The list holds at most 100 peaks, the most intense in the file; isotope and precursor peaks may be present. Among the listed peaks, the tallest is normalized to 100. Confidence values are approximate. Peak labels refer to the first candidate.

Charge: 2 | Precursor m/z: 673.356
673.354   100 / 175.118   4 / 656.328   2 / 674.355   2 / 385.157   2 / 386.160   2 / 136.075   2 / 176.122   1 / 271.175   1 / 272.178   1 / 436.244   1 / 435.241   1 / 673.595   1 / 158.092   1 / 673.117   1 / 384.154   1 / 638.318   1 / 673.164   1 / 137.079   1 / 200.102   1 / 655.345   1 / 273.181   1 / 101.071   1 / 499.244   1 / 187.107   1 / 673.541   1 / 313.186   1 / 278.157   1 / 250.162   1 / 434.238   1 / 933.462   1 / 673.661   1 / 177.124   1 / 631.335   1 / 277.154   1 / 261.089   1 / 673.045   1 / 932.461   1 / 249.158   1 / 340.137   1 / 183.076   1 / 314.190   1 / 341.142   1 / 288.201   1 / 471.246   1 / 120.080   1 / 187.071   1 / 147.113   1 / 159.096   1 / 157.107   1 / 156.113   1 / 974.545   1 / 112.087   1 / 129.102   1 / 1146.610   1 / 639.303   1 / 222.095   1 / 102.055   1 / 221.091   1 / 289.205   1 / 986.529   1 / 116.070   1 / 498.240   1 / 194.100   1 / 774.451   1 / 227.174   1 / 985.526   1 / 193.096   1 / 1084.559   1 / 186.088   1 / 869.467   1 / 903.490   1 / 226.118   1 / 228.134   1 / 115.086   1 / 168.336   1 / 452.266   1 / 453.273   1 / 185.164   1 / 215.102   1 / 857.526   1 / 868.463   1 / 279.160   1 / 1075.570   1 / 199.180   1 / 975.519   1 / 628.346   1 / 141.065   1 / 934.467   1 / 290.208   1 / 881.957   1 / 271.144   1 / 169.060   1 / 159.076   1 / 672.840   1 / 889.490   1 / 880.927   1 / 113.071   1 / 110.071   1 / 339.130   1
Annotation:
| m/z | ion |
|---|---|
| 101.071 | immonium Q |
| 102.055 | immonium E |
| 129.102 | y1-18 |
| 147.113 | y1 |
| 183.076 | b2-17 |
| 200.102 | b2 |
| 271.144 | b3 |
| 673.354 | parent(2+) |
| 774.451 | y7 |
| 903.490 | y8 |
| 974.545 | y9 |
| 1075.570 | y10 |
| 1146.610 | y11 |
Best candidate: AQATAEAMQILAK
How sure: 0.90
Competing matches: nothing close
PTMs: none
Formula: C57H100N16O19S
Intensity explained: 75%
Bonds covered: 6 of 12
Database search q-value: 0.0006
Precursor neutral mass: 1344.697 Da
Residues whose order the peaks leave open: A1-Q2, A7-A12

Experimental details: For digestion, trypsin was used. MS instrument: Q Exactive | fragmentation: HCD.